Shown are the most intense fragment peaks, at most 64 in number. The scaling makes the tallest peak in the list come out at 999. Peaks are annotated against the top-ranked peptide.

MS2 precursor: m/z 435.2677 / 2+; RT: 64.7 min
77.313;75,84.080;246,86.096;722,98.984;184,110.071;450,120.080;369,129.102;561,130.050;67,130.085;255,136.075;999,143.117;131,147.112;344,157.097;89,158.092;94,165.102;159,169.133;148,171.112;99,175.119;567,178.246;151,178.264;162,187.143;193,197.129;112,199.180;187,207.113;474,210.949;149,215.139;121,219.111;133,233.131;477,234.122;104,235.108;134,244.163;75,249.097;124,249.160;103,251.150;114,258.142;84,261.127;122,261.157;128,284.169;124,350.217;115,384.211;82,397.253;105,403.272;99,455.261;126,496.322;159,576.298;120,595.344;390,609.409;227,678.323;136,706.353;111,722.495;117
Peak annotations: 147.112 = y1 +K | 284.169 = y2 +H | 397.253 = y3 +L | 496.322 = y4 +V | 609.409 = y5 +I | 722.495 = y6 +L | 261.127 = b2 +M(ox)L | 129.102 = y1-H2O | 130.085 = y1-NH3 | 197.129 = b2-CH4SO | 455.261 = b4-H2O | 233.131 = a2 | 350.217 = internal VLH | 84.080 = imm(K-NH3) | 86.096 = imm(L/I) | 110.071 = imm(H)
Shortlist:
1. M(ox)LIVLHK, probability 0.99
Mods: oxidation on M1; Chemical formula: C40H72N10O9S; Calculated monoisotopic mass: 868.5204 Da; Error: +0.5 ppm; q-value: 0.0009; Measured neutral mass: 868.521 Da

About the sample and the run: Recorded for this sample: organism: Saccharomyces cerevisiae. The proteins had been digested by trypsin. Fragmentation = HCD.